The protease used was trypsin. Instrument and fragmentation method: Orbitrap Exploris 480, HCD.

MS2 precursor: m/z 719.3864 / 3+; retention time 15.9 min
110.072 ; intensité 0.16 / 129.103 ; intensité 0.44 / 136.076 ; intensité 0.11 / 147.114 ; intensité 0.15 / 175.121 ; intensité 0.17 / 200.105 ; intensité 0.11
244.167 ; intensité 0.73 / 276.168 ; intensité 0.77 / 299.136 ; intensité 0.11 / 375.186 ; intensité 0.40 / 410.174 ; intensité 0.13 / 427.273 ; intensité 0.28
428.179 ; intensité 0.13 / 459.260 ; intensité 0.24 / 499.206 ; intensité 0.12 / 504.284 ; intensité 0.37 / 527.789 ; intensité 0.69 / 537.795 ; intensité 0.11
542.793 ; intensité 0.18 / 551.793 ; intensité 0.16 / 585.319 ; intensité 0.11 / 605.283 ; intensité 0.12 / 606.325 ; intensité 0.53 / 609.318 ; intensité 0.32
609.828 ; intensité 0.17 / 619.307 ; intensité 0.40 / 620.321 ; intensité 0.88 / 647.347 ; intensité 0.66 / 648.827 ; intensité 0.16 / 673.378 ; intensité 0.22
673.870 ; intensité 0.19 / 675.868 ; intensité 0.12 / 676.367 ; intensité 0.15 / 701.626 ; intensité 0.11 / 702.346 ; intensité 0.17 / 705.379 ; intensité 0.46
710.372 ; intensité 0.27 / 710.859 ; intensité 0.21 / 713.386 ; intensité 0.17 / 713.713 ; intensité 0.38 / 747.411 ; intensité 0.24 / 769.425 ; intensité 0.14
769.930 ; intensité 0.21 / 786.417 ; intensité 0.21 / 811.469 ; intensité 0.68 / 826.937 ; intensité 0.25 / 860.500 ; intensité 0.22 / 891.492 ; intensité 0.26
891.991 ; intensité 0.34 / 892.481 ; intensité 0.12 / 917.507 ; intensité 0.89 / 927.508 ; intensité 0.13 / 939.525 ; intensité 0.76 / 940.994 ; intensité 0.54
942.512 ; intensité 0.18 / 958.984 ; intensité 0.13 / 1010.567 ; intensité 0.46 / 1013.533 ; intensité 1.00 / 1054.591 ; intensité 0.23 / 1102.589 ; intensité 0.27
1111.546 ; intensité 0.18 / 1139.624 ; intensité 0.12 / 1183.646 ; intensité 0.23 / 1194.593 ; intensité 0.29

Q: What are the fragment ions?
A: Imm-H 110.072; Imm-Y 136.076; y1 175.121; y2 276.168; b3 375.186; y8++ 459.260; y4 504.284; y9++ 527.789; b9-H2O++ 542.793; b9++ 551.793; b5 585.319; y10++ 609.318; y5 619.307; b10++ 620.321; b11++ 648.827; y11++ 673.378; b12++ 705.379; precursor-H2O+++ 713.386; precursor-NH3+++ 713.713; y6 747.411; b13++ 769.425; b13++ iso1 769.930; y13++ 786.417; b14++ 826.937; y7 860.500; y15++ 891.492; y15++ iso1 891.991; y8 917.507; b8 939.525; b16++ 940.994; y9 1054.591; b9 1102.589

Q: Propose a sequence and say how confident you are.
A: SMRPLPEKYHGLKDVETR, probability 99%

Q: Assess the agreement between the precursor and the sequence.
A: theoretical_mz=719.3809; error=+7.7 ppm.

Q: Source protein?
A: Lysine--tRNA ligase (lysS, A0A4P6HML2, Solidesulfovibrio carbinolicus), residues 170 to 187.

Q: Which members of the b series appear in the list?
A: b3, b5, b8, b9, b10, b11, b12, b13, b14 and b16.

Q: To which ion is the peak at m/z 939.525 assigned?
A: m/z 939.525 is due to b8, that is, the first 8 residues (SMRPLPEK), charge 1+.